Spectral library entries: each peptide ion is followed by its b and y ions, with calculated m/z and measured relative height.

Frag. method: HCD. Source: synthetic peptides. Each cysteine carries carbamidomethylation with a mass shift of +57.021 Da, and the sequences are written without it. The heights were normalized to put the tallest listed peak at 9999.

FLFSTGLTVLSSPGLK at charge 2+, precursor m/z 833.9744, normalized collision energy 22
    147.113 (rel. 1841) y1
    261.160 (rel. 8925) b2
    408.228 (rel. 4084) b3
    414.271 (rel. 7446) y4
    495.260 (rel. 2746) b4
    501.303 (rel. 7704) y5
    588.335 (rel. 6596) y6
    596.308 (rel. 1900) b5
    701.419 (rel. 9999) y7
    703.898 (rel. 6093) y14++
    766.413 (rel. 3664) b7
    800.488 (rel. 5414) y8
    867.461 (rel. 1638) b8
    901.535 (rel. 9618) y9
    966.529 (rel. 3005) b9
    1014.619 (rel. 2303) y10
    1071.641 (rel. 8759) y11
    1166.646 (rel. 2245) b11
    1172.688 (rel. 3923) y12
    1259.721 (rel. 4626) y13
    1406.789 (rel. 3664) y14

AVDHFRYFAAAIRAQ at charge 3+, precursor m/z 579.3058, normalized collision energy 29
    147.076 (rel. 373) y1
    171.113 (rel. 1468) b2
    218.114 (rel. 129) y2
    279.672 (rel. 148) y5++
    286.140 (rel. 367) b3
    315.190 (rel. 149) y6++
    350.709 (rel. 78) y7++
    363.688 (rel. 834) b6++
    374.215 (rel. 374) y3
    423.199 (rel. 538) b4
    445.219 (rel. 912) b7++
    487.299 (rel. 1373) y4
    518.754 (rel. 1883) b8++
    554.272 (rel. 2658) b9++
    558.336 (rel. 2556) y5
    570.267 (rel. 170) b5
    583.825 (rel. 1022) y10++
    589.791 (rel. 1488) b10++
    625.309 (rel. 776) b11++
    629.373 (rel. 3161) y6
    657.359 (rel. 4152) y11++
    681.851 (rel. 94) b12++
    700.410 (rel. 2459) y7
    725.889 (rel. 4177) y12++
    759.902 (rel. 121) b13++
    783.402 (rel. 9999) y13++
    795.420 (rel. 117) b14++
    832.936 (rel. 492) y14++
    847.478 (rel. 358) y8
    889.432 (rel. 207) b7
    1010.542 (rel. 274) y9
    1036.500 (rel. 254) b8
    1107.537 (rel. 229) b9

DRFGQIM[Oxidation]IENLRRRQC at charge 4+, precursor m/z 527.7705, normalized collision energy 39
    179.048 (rel. 9999) y1
    207.108 (rel. 261) y4+++
    272.135 (rel. 1349) b2
    302.646 (rel. 244) b5++
    334.851 (rel. 545) y7+++
    415.560 (rel. 239) y9+++
    419.204 (rel. 305) b3
    476.225 (rel. 1981) b4
    501.772 (rel. 573) y7++
    566.294 (rel. 1067) y8++
    604.284 (rel. 6342) b5
    622.836 (rel. 2212) y9++
    717.368 (rel. 1382) b6

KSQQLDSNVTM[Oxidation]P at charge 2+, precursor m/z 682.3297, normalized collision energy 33
    116.071 (rel. 9999) y1
    216.134 (rel. 456) b2
    263.106 (rel. 5595) y2
    344.193 (rel. 939) b3
    350.685 (rel. 461) b6++
    364.154 (rel. 2048) y3
    394.201 (rel. 309) b7++
    451.222 (rel. 699) b8++
    472.251 (rel. 1181) b4
    500.757 (rel. 1317) b9++
    551.280 (rel. 1922) b10++
    585.336 (rel. 2622) b5
    624.798 (rel. 974) b11++
    700.362 (rel. 3405) b6
    787.394 (rel. 1838) b7
    901.437 (rel. 7533) b8
    1000.506 (rel. 4204) b9
    1101.553 (rel. 1794) b10
    1248.589 (rel. 867) b11

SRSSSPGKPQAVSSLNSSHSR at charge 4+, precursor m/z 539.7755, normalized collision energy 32
    175.119 (rel. 1413) y1
    200.109 (rel. 1404) y3++
    243.625 (rel. 1479) y4++
    262.151 (rel. 2085) y2
    287.141 (rel. 1356) y5++
    344.162 (rel. 2619) y6++
    399.210 (rel. 4816) y3
    400.704 (rel. 1426) y7++
    418.204 (rel. 990) b4
    457.232 (rel. 9999) y13+++
    486.242 (rel. 4804) y4
    487.736 (rel. 1554) y9++
    505.237 (rel. 6308) b5
    506.762 (rel. 910) b10++
    537.270 (rel. 1313) y10++
    542.281 (rel. 3786) b11++
    572.789 (rel. 1592) y11++
    573.274 (rel. 6948) y5
    591.815 (rel. 1644) b12++
    635.331 (rel. 1136) b13++
    659.311 (rel. 6772) b7
    661.328 (rel. 1507) b20+++
    678.847 (rel. 6586) b14++
    685.345 (rel. 7421) y13++
    687.317 (rel. 7924) y6
    735.389 (rel. 3581) b15++
    787.406 (rel. 7768) b8
    792.410 (rel. 1207) b16++
    887.433 (rel. 951) y8
    974.465 (rel. 2319) y9

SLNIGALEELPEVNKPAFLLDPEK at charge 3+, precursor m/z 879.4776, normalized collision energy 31
    147.113 (rel. 932) y1
    201.123 (rel. 4619) b2
    276.155 (rel. 548) y2
    315.166 (rel. 8261) b3
    373.208 (rel. 9999) y3
    428.250 (rel. 1042) b4
    485.272 (rel. 740) b5
    488.235 (rel. 1636) y4
    556.309 (rel. 717) b6
    601.319 (rel. 765) y5
    669.393 (rel. 174) b7
    685.888 (rel. 331) y12++
    714.403 (rel. 620) y6
    798.935 (rel. 6791) y14++
    855.477 (rel. 1481) y15++
    861.472 (rel. 574) y7
    919.999 (rel. 742) y16++
    932.509 (rel. 404) y8
    984.520 (rel. 1322) y17++
    1029.562 (rel. 5385) y9
    1041.062 (rel. 1143) y18++
    1076.580 (rel. 472) y19++
    1105.091 (rel. 3088) y20++
    1157.656 (rel. 993) y10
    1161.633 (rel. 573) y21++
    1218.655 (rel. 355) y22++
    1271.699 (rel. 1844) y11
    1370.768 (rel. 810) y12
    1499.810 (rel. 505) y13
    1596.863 (rel. 5356) y14
    1709.947 (rel. 485) y15
    1838.990 (rel. 328) y16

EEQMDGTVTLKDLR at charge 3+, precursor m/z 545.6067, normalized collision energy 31
    175.119 (rel. 738) y1
    259.092 (rel. 704) b2
    266.166 (rel. 85) y4++
    288.203 (rel. 9999) y2
    322.708 (rel. 144) y5++
    373.232 (rel. 1057) y6++
    387.151 (rel. 489) b3
    403.230 (rel. 799) y3
    422.766 (rel. 937) y7++
    473.290 (rel. 581) y8++
    501.801 (rel. 4128) y9++
    531.325 (rel. 1728) y4
    559.314 (rel. 6601) y10++
    624.834 (rel. 4536) y11++
    644.409 (rel. 1494) y5
    688.864 (rel. 873) y12++
    745.457 (rel. 3596) y6
    844.525 (rel. 1322) y7
    945.573 (rel. 108) y8
    1002.594 (rel. 560) y9
    1117.621 (rel. 621) y10
    1248.662 (rel. 94) y11

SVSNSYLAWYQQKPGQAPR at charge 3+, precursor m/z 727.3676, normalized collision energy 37
    175.119 (rel. 1102) y1
    187.108 (rel. 1308) b2
    272.172 (rel. 1835) y2
    274.140 (rel. 352) b3
    343.209 (rel. 902) y3
    471.267 (rel. 218) y4
    528.289 (rel. 501) y5
    586.812 (rel. 776) y10++
    625.342 (rel. 9999) y6
    679.852 (rel. 406) y11++
    753.437 (rel. 2470) y7
    881.495 (rel. 2380) y8
    919.447 (rel. 206) b16++
    1009.554 (rel. 2191) y9
    1172.617 (rel. 2541) y10
    1358.696 (rel. 668) y11

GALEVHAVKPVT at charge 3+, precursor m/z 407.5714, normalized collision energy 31
    110.071 (rel. 6113) H immonium
    120.066 (rel. 2293) y1
    129.066 (rel. 5048) b2
    219.134 (rel. 534) y2
    242.150 (rel. 377) b3
    316.187 (rel. 6313) y3
    376.227 (rel. 9999) y7++
    425.761 (rel. 2715) y8++
    444.282 (rel. 2883) y4
    490.282 (rel. 3164) y9++
    543.350 (rel. 1363) y5
    546.824 (rel. 2973) y10++
    614.387 (rel. 3444) y6
    751.446 (rel. 2683) y7
    850.515 (rel. 581) y8